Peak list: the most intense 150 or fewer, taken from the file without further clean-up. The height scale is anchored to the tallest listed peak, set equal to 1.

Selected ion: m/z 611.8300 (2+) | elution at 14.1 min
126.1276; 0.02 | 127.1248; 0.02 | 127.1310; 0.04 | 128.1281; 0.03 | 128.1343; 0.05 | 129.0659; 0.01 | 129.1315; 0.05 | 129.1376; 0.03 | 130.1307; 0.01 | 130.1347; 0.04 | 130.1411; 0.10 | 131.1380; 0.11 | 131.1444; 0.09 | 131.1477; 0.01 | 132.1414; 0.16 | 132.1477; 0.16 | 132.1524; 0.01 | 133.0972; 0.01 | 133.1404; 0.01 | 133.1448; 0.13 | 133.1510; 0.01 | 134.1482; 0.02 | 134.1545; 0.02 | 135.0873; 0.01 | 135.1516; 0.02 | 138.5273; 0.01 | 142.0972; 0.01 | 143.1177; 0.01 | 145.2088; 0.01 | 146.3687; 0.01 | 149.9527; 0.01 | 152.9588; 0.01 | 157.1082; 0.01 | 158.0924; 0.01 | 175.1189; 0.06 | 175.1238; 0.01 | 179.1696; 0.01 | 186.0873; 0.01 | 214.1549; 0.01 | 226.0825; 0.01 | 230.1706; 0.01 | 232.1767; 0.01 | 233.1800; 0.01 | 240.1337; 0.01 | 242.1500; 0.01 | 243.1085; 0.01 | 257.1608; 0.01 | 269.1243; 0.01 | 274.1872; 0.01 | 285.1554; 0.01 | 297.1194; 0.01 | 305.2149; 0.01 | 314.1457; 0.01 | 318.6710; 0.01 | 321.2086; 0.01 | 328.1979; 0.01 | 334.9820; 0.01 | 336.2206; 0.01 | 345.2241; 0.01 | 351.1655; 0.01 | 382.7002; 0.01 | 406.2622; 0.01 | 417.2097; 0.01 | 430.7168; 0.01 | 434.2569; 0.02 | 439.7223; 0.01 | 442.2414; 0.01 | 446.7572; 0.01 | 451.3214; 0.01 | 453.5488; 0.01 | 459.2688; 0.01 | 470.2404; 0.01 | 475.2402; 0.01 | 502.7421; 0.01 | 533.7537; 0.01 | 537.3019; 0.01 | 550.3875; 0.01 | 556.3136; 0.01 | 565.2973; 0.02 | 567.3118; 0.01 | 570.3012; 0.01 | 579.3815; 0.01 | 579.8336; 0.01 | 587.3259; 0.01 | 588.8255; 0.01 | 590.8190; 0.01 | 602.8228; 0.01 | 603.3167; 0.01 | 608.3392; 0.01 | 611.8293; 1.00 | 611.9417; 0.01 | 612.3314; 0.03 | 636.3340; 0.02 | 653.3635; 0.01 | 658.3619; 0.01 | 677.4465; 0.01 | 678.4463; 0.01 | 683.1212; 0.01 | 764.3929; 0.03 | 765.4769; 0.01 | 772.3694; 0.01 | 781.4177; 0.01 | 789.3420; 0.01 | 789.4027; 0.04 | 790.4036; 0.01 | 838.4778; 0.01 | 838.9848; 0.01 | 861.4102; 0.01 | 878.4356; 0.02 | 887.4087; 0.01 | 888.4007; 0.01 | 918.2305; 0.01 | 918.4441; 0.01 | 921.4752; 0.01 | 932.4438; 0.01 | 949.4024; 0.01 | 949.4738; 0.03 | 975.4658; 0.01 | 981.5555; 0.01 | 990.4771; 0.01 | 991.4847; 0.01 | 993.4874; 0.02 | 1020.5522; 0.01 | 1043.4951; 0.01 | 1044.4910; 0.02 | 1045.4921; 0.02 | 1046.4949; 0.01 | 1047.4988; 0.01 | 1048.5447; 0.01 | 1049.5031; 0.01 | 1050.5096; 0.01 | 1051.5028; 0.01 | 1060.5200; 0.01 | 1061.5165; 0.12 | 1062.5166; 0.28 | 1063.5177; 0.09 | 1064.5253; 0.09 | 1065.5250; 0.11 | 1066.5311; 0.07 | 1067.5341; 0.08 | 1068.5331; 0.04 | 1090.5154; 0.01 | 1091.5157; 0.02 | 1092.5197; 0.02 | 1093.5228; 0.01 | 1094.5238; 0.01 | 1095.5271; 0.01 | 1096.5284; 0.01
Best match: (tmtpro)-EMAQNAVR
Probability correct: 99%
Other possibilities: none
Molecular formula: C44[13C]7H88N14[15N]2O16S; Mass error: -0.5 ppm; Intensity explained: 65%; Cleavages seen: 7 of 7; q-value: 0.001; Protein: Catenin beta-1 (Ctnnb1, Q02248); Organism: Mus musculus; Cleavage: one end was not made by the enzyme; Residues whose order the peaks leave open: none
Ion assignments: 175.1189: y1 | 274.1872: y2 | 345.2241: y3 | 459.2688: y4 | 587.3259: y5 | 658.3619: y6 | 789.4027: y7 | 434.2569: b1 | 565.2973: b2 | 636.3340: b3 | 764.3929: b4 | 878.4356: b5 | 949.4738: b6 | 1048.5447: b7 | 157.1082: y1-H2O | 158.0924: y1-NH3 | 257.1608: y2-NH3 | 328.1979: y3-NH3 | 442.2414: y4-NH3 | 570.3012: y5-NH3 | 772.3694: y7-NH3 | 861.4102: b5-NH3 | 932.4438: b6-NH3 | 406.2622: a1 | 537.3019: a2 | 608.3392: a3 | 921.4752: a6 | 1020.5522: a7 | 602.8228: prec-H2O++ | 603.3167: prec-NH3++ | 611.8293: prec++ | 285.1554: int NAV | 314.1457: int AQN | 305.2149: tag ion | 126.1276: tag reporter | 127.1248: tag reporter | 127.1310: tag reporter | 128.1281: tag reporter | 128.1343: tag reporter | 129.1315: tag reporter | 129.1376: tag reporter | 130.1307: tag reporter | 130.1347: tag reporter | 130.1411: tag reporter | 131.1380: tag reporter | 131.1444: tag reporter | 131.1477: tag reporter | 132.1414: tag reporter | 132.1477: tag reporter | 132.1524: tag reporter | 133.1404: tag reporter | 133.1448: tag reporter | 133.1510: tag reporter | 134.1482: tag reporter | 134.1545: tag reporter | 135.1516: tag reporter | 612.3314: prec++ iso1 | 790.4036: y7 iso1

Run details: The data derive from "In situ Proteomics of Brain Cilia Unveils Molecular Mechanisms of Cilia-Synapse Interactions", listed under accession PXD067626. The sample under study is from Mus musculus. The sample: extract: streptavidin-enriched biotinylated proteins; fraction: fraction 4. The protease here was trypsin. Fragmentation by HCD.